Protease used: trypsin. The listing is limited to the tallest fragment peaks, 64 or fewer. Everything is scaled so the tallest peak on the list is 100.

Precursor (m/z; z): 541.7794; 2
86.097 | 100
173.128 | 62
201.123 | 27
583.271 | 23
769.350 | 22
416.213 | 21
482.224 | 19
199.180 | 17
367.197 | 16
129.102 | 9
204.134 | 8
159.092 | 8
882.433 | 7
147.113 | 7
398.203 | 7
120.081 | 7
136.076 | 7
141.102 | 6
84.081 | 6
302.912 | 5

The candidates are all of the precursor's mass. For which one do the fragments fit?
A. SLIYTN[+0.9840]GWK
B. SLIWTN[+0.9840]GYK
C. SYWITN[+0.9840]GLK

B, peptide SLIWTN[+0.9840]GYK.

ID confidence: 99%
Peak labels: imm K-NH3 at 84.081, imm L/I at 86.097, y1-H2O at 129.102, imm Y at 136.076, y1 at 147.113, imm W at 159.092, a2 at 173.128, b2 at 201.123, y3 at 367.197, y4 at 482.224, y5 at 583.271, y6 at 769.350, y7 at 882.433